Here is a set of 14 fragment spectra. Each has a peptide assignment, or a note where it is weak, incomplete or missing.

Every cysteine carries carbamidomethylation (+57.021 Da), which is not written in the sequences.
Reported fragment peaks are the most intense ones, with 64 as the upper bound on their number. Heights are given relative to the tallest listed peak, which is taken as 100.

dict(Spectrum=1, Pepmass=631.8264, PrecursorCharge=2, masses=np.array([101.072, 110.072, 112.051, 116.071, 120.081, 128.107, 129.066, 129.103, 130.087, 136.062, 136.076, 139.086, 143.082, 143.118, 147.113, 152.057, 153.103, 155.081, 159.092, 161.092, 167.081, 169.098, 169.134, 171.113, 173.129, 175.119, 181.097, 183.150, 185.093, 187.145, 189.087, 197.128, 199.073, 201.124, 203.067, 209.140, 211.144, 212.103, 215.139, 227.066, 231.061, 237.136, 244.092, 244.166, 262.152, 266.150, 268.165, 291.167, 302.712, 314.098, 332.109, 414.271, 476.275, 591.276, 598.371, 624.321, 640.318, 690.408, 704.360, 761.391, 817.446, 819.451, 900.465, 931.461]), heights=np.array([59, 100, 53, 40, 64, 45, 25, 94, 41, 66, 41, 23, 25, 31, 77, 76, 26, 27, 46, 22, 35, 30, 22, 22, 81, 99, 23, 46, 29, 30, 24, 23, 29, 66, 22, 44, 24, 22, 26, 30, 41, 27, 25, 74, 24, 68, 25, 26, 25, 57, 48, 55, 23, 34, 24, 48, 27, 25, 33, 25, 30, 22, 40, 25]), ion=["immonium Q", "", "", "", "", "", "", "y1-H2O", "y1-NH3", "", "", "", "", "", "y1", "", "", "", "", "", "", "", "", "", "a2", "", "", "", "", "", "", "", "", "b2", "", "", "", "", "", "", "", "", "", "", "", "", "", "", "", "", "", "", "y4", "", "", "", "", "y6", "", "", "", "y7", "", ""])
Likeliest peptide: VTDQETLDTIK
Estimated probability: 90%
Elemental formula: C53H91N13O22; Calculated mass: 1261.6402 Da; Error: -1.5 ppm; Explained intensity: 19%; Organism: Neurospora crassa; Stretches of unproven order: V1-T2, D3-Q4, T6-L7, D8-I10

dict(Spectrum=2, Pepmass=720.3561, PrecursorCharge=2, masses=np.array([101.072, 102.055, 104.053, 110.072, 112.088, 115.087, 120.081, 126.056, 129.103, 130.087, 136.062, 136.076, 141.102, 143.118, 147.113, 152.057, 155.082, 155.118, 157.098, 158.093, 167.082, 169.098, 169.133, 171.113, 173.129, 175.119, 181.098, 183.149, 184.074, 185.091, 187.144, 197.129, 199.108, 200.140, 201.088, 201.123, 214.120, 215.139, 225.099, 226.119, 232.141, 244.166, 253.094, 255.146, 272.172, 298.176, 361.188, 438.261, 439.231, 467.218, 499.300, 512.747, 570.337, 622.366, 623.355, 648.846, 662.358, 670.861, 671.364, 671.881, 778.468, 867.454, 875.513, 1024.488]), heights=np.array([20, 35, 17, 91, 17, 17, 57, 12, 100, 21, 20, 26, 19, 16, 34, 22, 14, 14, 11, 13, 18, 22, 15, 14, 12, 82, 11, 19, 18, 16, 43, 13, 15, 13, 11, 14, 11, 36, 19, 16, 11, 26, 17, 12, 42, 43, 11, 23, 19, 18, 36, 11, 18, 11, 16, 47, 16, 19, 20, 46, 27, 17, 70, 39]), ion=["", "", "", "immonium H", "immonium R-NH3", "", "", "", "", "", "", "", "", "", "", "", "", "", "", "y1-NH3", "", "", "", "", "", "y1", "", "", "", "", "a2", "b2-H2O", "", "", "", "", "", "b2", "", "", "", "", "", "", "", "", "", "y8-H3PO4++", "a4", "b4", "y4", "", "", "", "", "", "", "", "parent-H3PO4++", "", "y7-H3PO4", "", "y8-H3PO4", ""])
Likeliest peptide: TLDHPPIS(ph)PINR
Estimated probability: 90%
Elemental formula: C60H99N18O21P; Calculated mass: 1438.6970 Da; Error: +0.5 ppm; Explained intensity: 32%; Organism: Neurospora crassa; Stretches of unproven order: T1-L2, D3-H4, P5-S8, P9-N11

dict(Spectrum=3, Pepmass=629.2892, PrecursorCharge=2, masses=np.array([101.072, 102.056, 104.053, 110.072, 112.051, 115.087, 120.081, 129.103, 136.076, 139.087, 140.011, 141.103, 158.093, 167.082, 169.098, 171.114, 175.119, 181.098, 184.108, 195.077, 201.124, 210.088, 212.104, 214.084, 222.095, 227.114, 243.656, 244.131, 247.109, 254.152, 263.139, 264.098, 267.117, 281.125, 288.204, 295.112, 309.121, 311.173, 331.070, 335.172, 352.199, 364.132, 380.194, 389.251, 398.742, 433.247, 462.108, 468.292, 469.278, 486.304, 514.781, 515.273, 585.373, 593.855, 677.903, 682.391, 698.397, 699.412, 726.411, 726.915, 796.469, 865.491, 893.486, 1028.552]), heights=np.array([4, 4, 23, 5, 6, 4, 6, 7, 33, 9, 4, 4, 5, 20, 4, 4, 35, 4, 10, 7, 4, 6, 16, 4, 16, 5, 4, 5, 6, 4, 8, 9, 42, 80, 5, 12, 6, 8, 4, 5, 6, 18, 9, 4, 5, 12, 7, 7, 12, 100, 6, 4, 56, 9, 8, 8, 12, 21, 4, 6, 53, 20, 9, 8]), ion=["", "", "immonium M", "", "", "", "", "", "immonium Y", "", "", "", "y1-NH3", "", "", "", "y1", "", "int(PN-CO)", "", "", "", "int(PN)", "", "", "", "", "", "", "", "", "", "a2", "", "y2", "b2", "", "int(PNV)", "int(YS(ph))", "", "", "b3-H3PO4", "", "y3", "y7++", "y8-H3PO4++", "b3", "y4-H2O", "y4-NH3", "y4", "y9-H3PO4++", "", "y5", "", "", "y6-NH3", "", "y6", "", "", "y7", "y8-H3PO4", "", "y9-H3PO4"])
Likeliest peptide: MYS(ph)PNVPTLR
Estimated probability: 99%
Elemental formula: C52H85N14O18PS; Calculated mass: 1256.5625 Da; Error: +1.1 ppm; Explained intensity: 62%; Organism: Neurospora crassa; Stretches of unproven order: M1-Y2

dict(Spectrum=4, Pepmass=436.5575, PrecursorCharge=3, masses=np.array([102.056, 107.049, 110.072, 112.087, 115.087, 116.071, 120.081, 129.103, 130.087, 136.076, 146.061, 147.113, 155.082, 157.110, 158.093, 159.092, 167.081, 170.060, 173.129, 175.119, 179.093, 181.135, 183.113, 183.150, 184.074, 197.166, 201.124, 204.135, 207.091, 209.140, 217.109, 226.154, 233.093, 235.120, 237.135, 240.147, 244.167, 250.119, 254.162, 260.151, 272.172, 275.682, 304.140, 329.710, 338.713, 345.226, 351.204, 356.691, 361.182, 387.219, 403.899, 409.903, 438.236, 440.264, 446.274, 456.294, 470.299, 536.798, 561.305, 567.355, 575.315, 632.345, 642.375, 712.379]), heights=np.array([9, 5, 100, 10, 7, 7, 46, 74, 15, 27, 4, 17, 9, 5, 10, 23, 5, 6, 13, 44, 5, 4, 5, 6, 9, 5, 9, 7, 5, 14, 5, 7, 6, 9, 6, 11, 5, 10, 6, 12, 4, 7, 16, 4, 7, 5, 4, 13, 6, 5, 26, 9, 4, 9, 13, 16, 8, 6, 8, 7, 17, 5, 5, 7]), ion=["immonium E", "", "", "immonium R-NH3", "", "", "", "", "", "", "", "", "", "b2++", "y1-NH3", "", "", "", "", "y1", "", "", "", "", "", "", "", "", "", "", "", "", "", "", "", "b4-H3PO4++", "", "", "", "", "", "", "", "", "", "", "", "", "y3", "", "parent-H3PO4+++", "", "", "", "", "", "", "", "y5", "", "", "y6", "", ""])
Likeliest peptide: RRPS(ph)VASLGER
Estimated probability: 90%
Elemental formula: C50H91N20O19P; Calculated mass: 1306.6507 Da; Error: -0.0 ppm; Explained intensity: 17%; Organism: Neurospora crassa; Stretches of unproven order: P3-V5, S7-L8, G9-E10

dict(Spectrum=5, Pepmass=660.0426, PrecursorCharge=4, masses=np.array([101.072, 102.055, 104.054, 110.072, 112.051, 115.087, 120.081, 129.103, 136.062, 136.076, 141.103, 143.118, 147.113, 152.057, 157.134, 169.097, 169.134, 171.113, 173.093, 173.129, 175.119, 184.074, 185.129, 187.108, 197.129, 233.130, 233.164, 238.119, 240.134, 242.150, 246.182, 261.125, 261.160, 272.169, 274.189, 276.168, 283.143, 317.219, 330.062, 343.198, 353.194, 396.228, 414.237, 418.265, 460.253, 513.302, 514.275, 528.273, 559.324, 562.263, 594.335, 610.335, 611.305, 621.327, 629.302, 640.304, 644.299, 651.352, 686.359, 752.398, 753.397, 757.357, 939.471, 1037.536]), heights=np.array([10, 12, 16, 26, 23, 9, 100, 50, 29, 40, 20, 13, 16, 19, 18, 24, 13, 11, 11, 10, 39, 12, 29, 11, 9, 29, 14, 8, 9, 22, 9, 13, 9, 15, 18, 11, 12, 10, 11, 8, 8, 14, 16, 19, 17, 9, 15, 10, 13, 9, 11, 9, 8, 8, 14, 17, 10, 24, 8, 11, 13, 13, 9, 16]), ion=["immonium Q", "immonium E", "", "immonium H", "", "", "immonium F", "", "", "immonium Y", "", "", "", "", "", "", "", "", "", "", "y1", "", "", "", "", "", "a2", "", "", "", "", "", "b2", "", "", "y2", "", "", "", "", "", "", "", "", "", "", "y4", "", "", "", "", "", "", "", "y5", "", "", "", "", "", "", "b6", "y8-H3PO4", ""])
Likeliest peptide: IFGEYFGSPASTDEVS(ph)LQDTHTR
Estimated probability: 40%
Other candidates: IFGEYFGS(ph)PASTDEVSLQDTHTR - 30%; IFGEYFGSPAS(ph)TDEVSLQDTHTR - 10%
The site of the modification is ambiguous.

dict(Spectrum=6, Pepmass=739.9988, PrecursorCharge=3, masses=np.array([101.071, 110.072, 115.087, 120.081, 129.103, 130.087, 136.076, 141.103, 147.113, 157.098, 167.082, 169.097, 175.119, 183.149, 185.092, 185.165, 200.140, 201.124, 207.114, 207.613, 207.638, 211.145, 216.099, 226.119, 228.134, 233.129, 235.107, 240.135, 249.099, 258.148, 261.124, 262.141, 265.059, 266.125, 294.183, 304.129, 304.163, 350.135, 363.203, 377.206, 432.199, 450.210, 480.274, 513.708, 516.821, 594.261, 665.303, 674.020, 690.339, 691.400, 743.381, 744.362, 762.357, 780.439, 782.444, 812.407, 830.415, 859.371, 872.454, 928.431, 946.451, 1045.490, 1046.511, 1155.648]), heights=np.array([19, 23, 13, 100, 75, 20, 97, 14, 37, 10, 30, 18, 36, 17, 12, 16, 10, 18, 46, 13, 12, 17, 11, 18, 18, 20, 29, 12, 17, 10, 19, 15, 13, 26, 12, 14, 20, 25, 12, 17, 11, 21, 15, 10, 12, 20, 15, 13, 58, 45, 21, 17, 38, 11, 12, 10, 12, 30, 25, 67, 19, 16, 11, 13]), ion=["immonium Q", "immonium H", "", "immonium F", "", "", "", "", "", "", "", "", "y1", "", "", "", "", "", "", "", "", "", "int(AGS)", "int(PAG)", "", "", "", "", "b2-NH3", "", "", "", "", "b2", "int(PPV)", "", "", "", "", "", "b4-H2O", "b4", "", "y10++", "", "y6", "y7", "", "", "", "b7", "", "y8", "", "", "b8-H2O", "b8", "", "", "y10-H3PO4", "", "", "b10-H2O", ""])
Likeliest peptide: HQPSPPVSFSQPS(ph)PAGSMGSR
Estimated probability: 85%
Elemental formula: C91H141N28O33PS; Calculated mass: 2216.9674 Da; Error: +3.2 ppm; Explained intensity: 34%; Organism: Neurospora crassa; Stretches of unproven order: H1-Q2, P3-S4, P5-V7, F9-Q11, P12-S13, G16-S20

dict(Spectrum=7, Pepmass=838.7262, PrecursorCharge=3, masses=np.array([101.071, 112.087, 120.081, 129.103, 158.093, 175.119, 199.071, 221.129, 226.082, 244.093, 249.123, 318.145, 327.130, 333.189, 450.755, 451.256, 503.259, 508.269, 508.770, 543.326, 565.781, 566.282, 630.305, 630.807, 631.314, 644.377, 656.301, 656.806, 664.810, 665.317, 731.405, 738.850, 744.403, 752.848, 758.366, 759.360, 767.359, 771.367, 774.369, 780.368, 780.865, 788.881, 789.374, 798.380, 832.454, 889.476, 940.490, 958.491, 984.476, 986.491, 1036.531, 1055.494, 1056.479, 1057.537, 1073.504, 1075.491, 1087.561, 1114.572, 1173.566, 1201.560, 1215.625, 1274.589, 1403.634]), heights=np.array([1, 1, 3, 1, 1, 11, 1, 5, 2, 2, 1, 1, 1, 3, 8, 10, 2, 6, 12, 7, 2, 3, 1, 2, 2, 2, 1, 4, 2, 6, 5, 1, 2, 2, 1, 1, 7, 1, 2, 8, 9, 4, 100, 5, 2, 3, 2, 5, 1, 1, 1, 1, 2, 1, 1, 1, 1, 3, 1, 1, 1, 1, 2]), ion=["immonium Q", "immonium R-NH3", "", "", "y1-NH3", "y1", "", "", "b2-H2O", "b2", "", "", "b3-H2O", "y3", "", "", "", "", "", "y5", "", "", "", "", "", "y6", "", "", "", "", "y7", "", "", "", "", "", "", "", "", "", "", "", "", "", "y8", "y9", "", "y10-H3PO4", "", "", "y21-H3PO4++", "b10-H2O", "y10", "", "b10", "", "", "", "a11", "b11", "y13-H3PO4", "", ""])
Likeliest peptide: ENTSGPRPYAQTGVS(ph)GTSTPIGTR
Estimated probability: 95%
Elemental formula: C101H165N32O41P; Calculated mass: 2513.1548 Da; Error: +0.8 ppm; Explained intensity: 20%; Organism: Neurospora crassa; Stretches of unproven order: E1-N2, T3-A10, T12-V14, P20-I21, G22-T23

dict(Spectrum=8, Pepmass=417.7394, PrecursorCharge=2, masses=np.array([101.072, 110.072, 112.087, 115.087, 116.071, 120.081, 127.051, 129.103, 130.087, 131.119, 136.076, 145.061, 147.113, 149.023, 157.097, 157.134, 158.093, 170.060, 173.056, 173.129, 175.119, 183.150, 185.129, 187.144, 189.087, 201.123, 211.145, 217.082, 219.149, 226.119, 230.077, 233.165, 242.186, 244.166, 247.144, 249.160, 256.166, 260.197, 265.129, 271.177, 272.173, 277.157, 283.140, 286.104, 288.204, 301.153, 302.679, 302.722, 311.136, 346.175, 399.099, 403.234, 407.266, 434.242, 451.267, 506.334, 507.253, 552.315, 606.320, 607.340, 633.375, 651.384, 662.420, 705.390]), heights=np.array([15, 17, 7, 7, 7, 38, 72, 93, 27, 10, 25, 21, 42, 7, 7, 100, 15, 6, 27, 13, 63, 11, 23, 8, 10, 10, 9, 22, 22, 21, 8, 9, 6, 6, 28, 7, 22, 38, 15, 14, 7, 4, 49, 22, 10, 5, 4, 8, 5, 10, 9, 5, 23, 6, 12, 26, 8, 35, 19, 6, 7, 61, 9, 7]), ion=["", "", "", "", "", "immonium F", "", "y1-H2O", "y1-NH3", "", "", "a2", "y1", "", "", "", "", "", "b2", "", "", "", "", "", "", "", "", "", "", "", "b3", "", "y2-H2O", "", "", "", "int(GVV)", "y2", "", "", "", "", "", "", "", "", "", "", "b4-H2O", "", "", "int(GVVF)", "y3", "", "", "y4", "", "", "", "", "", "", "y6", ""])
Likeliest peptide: GDGVVFLK
Estimated probability: 99%
Elemental formula: C39H63N9O11; Calculated mass: 833.4647 Da; Error: -0.5 ppm; Explained intensity: 31%; Organism: Neurospora crassa; Stretches of unproven order: G1-D2

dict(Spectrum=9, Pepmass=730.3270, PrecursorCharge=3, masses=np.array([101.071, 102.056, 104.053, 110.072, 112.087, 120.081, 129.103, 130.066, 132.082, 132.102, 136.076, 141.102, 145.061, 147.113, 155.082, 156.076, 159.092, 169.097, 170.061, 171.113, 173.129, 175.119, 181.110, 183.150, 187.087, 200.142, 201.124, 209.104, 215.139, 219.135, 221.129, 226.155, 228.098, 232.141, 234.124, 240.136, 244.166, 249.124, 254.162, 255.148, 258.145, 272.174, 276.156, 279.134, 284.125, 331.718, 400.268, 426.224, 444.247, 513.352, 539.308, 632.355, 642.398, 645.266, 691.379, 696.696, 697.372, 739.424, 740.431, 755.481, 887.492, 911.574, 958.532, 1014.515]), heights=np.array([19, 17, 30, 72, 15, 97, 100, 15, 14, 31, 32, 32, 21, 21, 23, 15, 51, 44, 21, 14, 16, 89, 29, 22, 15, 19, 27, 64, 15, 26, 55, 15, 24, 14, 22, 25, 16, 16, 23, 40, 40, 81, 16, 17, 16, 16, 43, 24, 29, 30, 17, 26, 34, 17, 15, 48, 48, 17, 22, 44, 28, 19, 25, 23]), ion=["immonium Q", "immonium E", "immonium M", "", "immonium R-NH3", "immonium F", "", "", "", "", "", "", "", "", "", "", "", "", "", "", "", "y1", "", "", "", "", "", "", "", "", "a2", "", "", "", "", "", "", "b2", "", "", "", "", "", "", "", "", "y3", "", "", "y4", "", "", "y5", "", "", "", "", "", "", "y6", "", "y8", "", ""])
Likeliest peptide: TFT(ph)NDNMQMDGVIEIPKR
Estimated probability: 80%
Other candidates: T(ph)FTNDNMQMDGVIEIPKR - 5%
The site of the modification is ambiguous.
Organism: Neurospora crassa

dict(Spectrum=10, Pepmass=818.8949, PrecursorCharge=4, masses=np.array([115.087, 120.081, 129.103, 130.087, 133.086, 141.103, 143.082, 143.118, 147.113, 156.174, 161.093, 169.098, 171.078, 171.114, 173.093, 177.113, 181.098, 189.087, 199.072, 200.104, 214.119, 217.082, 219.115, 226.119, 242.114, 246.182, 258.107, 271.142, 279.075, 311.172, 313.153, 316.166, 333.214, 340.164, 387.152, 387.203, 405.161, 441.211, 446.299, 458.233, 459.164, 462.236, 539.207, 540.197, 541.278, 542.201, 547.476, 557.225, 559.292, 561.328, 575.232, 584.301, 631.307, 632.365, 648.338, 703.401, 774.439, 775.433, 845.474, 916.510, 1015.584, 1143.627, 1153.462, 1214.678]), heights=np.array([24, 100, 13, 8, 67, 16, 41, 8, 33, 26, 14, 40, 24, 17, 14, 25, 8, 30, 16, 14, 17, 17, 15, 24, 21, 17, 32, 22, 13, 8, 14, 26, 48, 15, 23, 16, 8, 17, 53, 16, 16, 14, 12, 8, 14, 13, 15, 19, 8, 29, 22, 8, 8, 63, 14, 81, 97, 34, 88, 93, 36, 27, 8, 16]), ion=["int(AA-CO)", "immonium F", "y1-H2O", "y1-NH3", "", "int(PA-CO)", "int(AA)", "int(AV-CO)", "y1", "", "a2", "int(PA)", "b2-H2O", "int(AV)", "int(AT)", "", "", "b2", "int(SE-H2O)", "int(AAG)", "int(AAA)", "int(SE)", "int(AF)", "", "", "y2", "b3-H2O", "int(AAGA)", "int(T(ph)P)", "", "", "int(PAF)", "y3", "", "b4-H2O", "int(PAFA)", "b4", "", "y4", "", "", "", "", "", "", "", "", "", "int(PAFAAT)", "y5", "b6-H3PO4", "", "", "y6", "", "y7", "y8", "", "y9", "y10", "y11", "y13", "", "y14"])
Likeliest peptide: STSEST(ph)PTPTTPAFAATATSAAGAVAAAAADLSVK
Estimated probability: 35%
Other candidates: STSESTPT(ph)PTTPAFAATATSAAGAVAAAAADLSVK - 20%; STSESTPTPTT(ph)PAFAATATSAAGAVAAAAADLSVK - 20%; STSES(ph)TPTPTTPAFAATATSAAGAVAAAAADLSVK - 5%
The site of the modification is ambiguous.

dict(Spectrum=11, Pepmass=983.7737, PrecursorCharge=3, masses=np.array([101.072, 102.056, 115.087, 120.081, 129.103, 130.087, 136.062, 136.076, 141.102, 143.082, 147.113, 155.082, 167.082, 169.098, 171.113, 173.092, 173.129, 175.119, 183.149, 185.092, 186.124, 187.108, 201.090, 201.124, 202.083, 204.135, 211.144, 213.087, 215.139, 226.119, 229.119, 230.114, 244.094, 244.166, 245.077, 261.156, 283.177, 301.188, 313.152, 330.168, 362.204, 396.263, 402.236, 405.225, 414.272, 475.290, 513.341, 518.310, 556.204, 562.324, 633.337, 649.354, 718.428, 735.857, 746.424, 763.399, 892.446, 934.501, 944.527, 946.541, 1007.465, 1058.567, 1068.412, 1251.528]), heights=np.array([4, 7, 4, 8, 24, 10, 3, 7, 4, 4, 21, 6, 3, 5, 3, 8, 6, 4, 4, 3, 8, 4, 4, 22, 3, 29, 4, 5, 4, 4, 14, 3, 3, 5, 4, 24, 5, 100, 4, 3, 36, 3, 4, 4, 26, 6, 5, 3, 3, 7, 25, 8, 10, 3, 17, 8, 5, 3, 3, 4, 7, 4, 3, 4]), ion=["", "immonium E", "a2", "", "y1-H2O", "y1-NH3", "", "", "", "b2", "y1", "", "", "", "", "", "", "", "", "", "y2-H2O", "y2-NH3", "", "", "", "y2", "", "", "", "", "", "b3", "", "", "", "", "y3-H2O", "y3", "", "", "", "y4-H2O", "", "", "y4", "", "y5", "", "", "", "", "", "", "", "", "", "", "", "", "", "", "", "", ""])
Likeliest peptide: AASNIEDHDDSLTAEGNS(ph)DAETIVLPGK
Estimated probability: 35%
Other candidates: AASNIEDHDDSLTAEGNSDAET(ph)IVLPGK - 35%; AASNIEDHDDSLT(ph)AEGNSDAETIVLPGK - 10%; AASNIEDHDDS(ph)LTAEGNSDAETIVLPGK - 5%
The site of the modification is ambiguous.
Organism: Neurospora crassa

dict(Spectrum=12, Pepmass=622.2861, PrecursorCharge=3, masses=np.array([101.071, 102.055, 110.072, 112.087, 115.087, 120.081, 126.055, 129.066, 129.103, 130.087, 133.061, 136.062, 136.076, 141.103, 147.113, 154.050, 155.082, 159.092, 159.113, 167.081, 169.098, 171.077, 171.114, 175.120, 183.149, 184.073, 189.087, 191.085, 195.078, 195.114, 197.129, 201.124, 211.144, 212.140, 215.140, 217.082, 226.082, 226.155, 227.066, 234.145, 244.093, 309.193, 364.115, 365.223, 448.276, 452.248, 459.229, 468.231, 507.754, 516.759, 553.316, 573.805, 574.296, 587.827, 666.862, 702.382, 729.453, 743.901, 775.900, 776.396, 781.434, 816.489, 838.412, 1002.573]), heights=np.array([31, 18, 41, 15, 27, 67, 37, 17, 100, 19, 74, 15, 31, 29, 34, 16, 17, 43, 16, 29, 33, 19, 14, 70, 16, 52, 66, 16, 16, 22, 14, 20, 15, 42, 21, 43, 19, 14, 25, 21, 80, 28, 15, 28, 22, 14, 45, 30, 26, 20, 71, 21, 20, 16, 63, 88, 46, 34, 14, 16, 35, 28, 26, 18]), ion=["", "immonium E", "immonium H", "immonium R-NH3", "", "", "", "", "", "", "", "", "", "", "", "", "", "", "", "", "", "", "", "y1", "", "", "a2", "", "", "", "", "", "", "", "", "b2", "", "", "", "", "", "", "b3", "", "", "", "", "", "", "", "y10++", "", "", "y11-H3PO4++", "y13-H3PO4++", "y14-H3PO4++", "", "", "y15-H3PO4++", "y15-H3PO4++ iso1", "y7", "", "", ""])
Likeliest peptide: SEM(ox)ASAS(ph)PARPALSHTR
Estimated probability: 90%
Elemental formula: C72H122N25O29PS; Calculated mass: 1863.8299 Da; Error: +3.5 ppm; Explained intensity: 28%; Organism: Neurospora crassa; Stretches of unproven order: S1-E2, A4-S7, P8-R10, P11-T16

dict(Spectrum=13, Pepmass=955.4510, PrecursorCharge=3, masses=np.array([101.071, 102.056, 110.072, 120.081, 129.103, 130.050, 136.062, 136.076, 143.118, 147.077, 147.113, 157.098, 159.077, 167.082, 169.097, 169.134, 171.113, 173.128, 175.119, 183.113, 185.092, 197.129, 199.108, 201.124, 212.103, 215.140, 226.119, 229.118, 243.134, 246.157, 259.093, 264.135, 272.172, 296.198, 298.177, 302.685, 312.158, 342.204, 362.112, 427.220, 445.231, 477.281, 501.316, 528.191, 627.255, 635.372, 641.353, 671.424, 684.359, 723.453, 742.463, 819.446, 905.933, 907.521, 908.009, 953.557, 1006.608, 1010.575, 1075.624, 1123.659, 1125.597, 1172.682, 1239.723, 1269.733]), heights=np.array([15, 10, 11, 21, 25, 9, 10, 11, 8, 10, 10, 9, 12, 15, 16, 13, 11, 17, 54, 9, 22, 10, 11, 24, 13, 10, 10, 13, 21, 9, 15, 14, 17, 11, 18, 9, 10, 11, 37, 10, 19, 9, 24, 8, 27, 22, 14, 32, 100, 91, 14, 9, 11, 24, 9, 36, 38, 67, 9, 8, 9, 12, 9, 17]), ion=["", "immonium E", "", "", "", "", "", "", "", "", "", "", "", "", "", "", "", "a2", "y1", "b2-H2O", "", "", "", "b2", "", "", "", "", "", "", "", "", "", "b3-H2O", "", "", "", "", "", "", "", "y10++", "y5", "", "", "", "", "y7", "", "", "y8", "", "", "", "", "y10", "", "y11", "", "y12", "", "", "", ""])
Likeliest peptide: ISIEESM(ox)EPASADS(ph)PTLGPNAGLGGLVR
Estimated probability: 55%
Other candidates: ISIEES(ph)M(ox)EPASADSPTLGPNAGLGGLVR - 20%; ISIEESM(ox)EPAS(ph)ADSPTLGPNAGLGGLVR - 5%; ISIEESM(ox)EPASADSPT(ph)LGPNAGLGGLVR - 5%
The site of the modification is ambiguous.
Organism: Neurospora crassa

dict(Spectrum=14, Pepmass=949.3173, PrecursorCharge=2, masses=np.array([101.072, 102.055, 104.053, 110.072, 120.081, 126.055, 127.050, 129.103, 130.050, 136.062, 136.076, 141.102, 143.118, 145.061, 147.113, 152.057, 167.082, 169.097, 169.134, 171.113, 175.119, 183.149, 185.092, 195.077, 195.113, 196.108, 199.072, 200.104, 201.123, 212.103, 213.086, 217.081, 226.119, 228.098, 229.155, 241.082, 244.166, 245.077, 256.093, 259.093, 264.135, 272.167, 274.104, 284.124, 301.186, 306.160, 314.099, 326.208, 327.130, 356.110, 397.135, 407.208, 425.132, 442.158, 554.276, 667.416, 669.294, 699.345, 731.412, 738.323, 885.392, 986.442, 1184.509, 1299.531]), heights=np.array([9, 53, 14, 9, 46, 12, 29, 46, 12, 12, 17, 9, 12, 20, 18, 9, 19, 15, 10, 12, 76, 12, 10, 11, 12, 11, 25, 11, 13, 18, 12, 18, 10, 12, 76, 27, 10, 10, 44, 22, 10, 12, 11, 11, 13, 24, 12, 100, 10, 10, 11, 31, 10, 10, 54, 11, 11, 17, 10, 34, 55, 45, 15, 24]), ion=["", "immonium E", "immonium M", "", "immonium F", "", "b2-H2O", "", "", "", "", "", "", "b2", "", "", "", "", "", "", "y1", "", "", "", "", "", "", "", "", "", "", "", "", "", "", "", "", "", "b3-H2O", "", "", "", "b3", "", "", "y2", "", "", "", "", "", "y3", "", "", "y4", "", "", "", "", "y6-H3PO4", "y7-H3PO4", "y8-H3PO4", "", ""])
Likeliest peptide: GSEEDS(ph)ETFS(ph)DFTMR
Estimated probability: 95%
Elemental formula: C71H106N18O37P2S; Calculated mass: 1896.6162 Da; Error: +2.0 ppm; Explained intensity: 39%; Organism: Neurospora crassa; Stretches of unproven order: G1-S2, E4-D11

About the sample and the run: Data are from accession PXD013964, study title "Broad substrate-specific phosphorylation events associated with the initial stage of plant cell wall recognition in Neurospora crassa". The origin of the sample is Neurospora crassa. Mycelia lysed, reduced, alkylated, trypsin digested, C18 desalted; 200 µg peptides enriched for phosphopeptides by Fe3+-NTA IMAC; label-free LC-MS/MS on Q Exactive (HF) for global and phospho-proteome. Cleaved with trypsin.